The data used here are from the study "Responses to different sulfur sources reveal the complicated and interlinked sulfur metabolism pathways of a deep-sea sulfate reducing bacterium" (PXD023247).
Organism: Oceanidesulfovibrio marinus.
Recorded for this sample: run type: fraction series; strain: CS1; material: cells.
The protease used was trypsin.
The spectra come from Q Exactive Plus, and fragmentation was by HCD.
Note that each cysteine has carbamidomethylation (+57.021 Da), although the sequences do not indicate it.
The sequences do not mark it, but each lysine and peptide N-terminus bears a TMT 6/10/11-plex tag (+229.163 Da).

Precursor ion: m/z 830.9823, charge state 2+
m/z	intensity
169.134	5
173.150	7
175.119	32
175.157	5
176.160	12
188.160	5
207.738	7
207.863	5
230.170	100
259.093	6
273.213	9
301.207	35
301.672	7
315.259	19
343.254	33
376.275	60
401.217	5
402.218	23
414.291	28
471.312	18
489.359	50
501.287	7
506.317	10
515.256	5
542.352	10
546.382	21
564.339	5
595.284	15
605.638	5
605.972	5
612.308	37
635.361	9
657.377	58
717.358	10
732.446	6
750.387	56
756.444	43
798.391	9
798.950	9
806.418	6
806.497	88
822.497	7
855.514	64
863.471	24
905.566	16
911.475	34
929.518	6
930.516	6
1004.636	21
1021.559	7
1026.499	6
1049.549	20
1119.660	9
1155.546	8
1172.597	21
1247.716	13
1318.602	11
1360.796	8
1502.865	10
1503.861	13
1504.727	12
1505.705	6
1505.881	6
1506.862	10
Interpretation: GDVSEIVQDLK
P(correct): 90%
PTMs: only the fixed ones
Monoisotopic mass: 1659.9449 Da
Precursor mass error: +3.1 ppm
Matched intensity: 24%
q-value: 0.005
From protein: MCE family protein (DQK91_08325, A0A6P1ZIE9)
Position in protein: 341-351
Protein's organism: Oceanidesulfovibrio marinus
Neutral mass: 1659.950 Da
Ions assigned: 230.170 cleaved tag, 376.275 y1, 402.218 b2, 489.359 y2, 501.287 b3, 717.358 b5, 732.446 y4, 929.518 b7, 930.516 b7+i, 1172.597 b9
Probable second peptide in the scan: LYEDLWPGGPER, 2+, precursor 830.93. Ions: 175.119 y1, 401.217 y3, 506.317 b2, 515.256 y5, 612.308 y6, 635.361 b3, 750.387 b4, 798.391 y7, 863.471 b5, 911.475 y8, 1026.499 y9, 1049.549 b6, 1155.546 y10, 1318.602 y11